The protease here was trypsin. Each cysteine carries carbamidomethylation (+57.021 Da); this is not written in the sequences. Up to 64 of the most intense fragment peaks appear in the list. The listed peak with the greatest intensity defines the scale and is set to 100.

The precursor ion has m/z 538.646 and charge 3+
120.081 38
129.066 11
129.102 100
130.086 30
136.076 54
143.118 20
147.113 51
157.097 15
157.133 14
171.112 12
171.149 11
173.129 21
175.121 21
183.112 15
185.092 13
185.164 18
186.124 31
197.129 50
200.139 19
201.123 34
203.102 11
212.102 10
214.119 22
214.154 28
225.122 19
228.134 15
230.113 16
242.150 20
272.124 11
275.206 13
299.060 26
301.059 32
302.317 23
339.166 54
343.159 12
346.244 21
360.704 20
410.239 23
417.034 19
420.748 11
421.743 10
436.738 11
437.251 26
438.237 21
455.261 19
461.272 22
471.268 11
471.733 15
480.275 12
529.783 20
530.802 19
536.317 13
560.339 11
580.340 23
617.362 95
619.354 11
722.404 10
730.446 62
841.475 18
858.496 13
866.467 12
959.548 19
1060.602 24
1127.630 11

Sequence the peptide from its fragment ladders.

The 3+ precursor ion, m/z 538.646, has neutral mass 1612.916 Da.

y ladder from the C-terminus, baseline water + proton = 19.018:
y1 147.113: +128.095 = K
y2 275.206: +128.093 = K
y3 346.244: +71.038 = A
y4 461.272: +115.028 = D
y5 560.339: +99.067 = V
y6 617.362: +57.023 = G
y7 730.446: +113.084 = L/I
y8 858.496: +128.050 = Q
y9 959.548: +101.052 = T
y10 1060.602: +101.054 = T
Gap between the last y ion and the whole peptide (MH+): 553.32 = an unresolved gap

b ions in order from the N-terminus, measured from a proton (1.007):
b2 242.150: +241.143 = perhaps L/I + Q (order unknown)
b4 455.261: +213.111 = perhaps G + R, or N + V (order unknown)

Joining the ladders at b 455.261 and y 1060.602: 99.07 = V

So far the sequence reads (241.143 Da)(213.111 Da)VTTQLGVDAKK, with masses in place of the unread parts. Leu and Ile weigh the same, so both are written L.

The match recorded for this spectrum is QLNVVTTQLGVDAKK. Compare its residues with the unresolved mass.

Gap 241.143 -> QL (241.143)
Gap 213.111 -> NV (213.111)
Whole peptide: calculated 1612.915 Da, measured 1612.916.

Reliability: secure, 99%
Peaks accounted for: y1-H2O at 129.102, y1-NH3 at 130.086, internal LG-CO at 143.118, y1 at 147.113, internal GV at 157.097, internal LG at 171.112, internal VT-CO at 173.129, internal VT-H2O at 183.112, internal TT-H2O at 185.092, internal NV-CO at 186.124, internal AK at 200.139, internal VT at 201.123, internal TT at 203.102, internal TQ-H2O at 212.102, internal NV at 214.119, a2 at 214.154, b2-NH3 at 225.122, internal LN at 228.134, internal TQ at 230.113, b2 at 242.150, internal GVD at 272.124, y2 at 275.206, b3-NH3 at 339.166, internal GVDA at 343.159, y3 at 346.244, y8-H2O 2+ at 420.748, b4-H2O at 437.251, b4-NH3 at 438.237, b4 at 455.261, y4 at 461.272, y9-H2O 2+ at 471.268, y9 2+ at 480.275, y10 2+ at 530.802, b5-H2O at 536.317, y5 at 560.339, y11 2+ at 580.340, y6 at 617.362, y7 at 730.446, y8-NH3 at 841.475, y8 at 858.496, b8-H2O at 866.467, y9 at 959.548, y10 at 1060.602